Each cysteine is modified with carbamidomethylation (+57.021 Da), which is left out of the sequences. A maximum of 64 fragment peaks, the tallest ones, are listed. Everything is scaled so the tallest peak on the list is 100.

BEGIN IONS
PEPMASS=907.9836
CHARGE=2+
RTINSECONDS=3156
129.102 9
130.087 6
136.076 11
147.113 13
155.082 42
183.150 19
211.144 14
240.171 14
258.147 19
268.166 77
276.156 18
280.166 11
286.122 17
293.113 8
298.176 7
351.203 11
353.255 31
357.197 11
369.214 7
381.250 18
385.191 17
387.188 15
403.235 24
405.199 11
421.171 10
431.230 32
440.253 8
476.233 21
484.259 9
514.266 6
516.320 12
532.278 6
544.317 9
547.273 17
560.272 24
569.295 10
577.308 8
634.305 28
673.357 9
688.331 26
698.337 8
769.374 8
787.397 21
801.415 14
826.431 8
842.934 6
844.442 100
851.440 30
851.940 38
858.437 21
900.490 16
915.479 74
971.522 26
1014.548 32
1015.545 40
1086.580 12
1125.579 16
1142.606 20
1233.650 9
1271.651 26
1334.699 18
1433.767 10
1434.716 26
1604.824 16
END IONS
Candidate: IPGLYEQVAPLSAAEEK (0.99)
Mods: none
Formula: C82H131N19O27
Monoisotopic mass: 1813.9462 Da
Matched intensity: 83%
Backbone bonds with an ion: 15 of 16
Measured neutral mass: 1813.953 Da
Order not fixed by the main ion series: P10-L11
Ions assigned: 129.102 [y1-H2O], 130.087 [y1-NH3], 136.076 [imm. Y], 147.113 [y1], 155.082 [int. PG], 183.150 [a2], 211.144 [b2], 240.171 [a3], 258.147 [y2-H2O], 268.166 [b3], 276.156 [y2], 280.166 [int. PLS-H2O], 293.113 [int. YE], 298.176 [int. PLS], 353.255 [a4], 369.214 [int. APLS], 381.250 [b4], 387.188 [y3-H2O], 405.199 [y3], 421.171 [int. YEQ], 431.230 [int. PGLY], 440.253 [int. PLSAA], 476.233 [y4], 516.320 [a5], 544.317 [b5], 547.273 [y5], 560.272 [int. PGLYE], 569.295 [int. PLSAAE], 634.305 [y6], 673.357 [b6], 688.331 [int. PGLYEQ], 801.415 [b7], 826.431 [y8-H2O], 842.934 [y16-NH3++], 844.442 [y8], 851.440 [y16++], 851.940 [y16++ M+1], 900.490 [b8], 915.479 [y9], 971.522 [b9], 1014.548 [y10], 1015.545 [y10 M+1], 1125.579 [y11-NH3], 1142.606 [y11], 1271.651 [y12], 1434.716 [y13], 1604.824 [y15]

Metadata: Protein cleavage by trypsin. Ions fragmented via HCD.